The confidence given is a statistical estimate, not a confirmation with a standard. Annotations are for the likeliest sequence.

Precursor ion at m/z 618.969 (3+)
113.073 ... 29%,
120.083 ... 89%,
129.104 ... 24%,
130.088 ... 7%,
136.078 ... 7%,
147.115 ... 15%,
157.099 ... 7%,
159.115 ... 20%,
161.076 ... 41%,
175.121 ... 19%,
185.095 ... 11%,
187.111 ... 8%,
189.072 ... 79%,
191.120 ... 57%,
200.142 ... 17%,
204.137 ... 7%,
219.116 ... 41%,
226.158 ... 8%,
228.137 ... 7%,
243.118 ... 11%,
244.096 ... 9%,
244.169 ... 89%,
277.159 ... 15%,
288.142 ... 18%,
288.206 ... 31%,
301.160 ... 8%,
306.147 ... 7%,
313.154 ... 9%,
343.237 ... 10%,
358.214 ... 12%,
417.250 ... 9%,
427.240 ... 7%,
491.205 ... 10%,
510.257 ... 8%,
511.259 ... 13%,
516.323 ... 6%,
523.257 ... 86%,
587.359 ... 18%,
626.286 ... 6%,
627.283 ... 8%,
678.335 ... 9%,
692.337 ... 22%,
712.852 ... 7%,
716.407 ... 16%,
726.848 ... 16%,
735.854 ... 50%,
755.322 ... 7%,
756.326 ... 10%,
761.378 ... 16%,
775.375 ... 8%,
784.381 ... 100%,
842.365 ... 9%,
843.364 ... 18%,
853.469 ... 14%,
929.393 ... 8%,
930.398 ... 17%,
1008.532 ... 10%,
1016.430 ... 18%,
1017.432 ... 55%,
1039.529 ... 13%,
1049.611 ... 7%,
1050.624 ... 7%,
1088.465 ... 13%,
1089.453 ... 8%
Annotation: 175.121 = y(1) | 288.206 = y(2) | 417.250 = y(3) | 516.323 = y(4) | 587.359 = y(5) | 716.407 = y(6) | 853.469 = y(7) | 427.240 = y(7)^2 | 1039.529 = y(9) | 692.337 = y(13)^2 | 735.854 = y(14)^2 | 784.381 = y(15)^2 | 523.257 = y(15)^3 | 189.072 = b(2) | 288.142 = b(3) | 511.259 = y(9)-H2O^2 | 726.848 = y(14)-H2O^2 | 775.375 = y(15)-H2O^2 | 161.076 = a(2) | 244.096 = internal GAS[Formyl] | 313.154 = internal PSGA
Proposed peptide: GMVPSGAS[Formyl]TGEHEAVELR (55%); else GMVPSGAST[Formyl]GEHEAVELR (20%); else GMVPS[Formyl]GASTGEHEAVELR (15%)
Positional isomers that this scan does not fully resolve.
Neutral mass: 1853.885 Da

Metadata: Recorded for this sample: material: bacterial cells; medium: meat simulation medium; time: exponential growth phase. The enzyme used for digestion was trypsin. Tandem mass spectra were obtained on Q Exactive HF-X by means of HCD fragmentation.